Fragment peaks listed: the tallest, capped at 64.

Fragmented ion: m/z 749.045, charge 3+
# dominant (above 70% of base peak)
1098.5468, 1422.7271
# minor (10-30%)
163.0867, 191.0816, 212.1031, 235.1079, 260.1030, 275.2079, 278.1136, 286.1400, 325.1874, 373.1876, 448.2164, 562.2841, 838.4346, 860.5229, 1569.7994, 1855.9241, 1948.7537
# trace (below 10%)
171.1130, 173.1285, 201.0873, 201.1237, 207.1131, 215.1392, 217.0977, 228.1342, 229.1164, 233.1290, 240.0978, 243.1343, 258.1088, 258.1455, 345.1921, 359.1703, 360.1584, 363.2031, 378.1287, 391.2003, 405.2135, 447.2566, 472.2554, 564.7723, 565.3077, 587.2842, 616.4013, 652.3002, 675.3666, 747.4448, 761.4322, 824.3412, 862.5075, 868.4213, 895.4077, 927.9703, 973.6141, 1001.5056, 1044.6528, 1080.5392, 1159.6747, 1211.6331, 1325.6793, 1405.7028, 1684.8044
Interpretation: [+43.0058]-FSLGLDFPNLPYYIDGDKK
Chance of being right: 90%
Lower-ranked matches: none in contention
Modifications: carbamylation on the N-terminus; Chemical formula: C106H153N23O31; Calculated monoisotopic mass: 2244.1103 Da; Backbone bonds with an ion: 15 of 18; Protein: glutathione transferase (NEMVEDRAFT_v1g184426, A7S183); Protein positions: 46-64; Organism: Nematostella vectensis
Explained peaks: 163.0867: a1; 171.1130: internal LG; 173.1285: internal SL-CO; 191.0816: b1; 201.1237: internal SL; 212.1031: internal PN; 228.1342: internal NL; 229.1164: internal LD; 258.1455: internal SLG; 260.1030: b2-H2O; 275.2079: y2; 278.1136: b2; 286.1400: internal GLD; 325.1874: internal PNL; 359.1703: internal FPN; 360.1584: internal DFP; 363.2031: a3; 373.1876: b3-H2O; 391.2003: b3; 447.2566: y4; 448.2164: b4; 472.2554: internal FPNL; 562.2841: y5; 652.3002: internal PYYID; 675.3666: y6; 838.4346: y7; 927.9703: y16^2; 1001.5056: y8; 1080.5392: y9-H2O; 1098.5468: y9; 1211.6331: y10; 1325.6793: y11; 1405.7028: y12-NH3; 1422.7271: y12; 1569.7994: y13

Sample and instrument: The sample material stems from Nematostella vectensis. The digest was prepared with trypsin. The mass spectrometer used for acquisition was Q Exactive. The peak lists were processed by MaxQuant, which moves fragments of known charge to their 1+ m/z.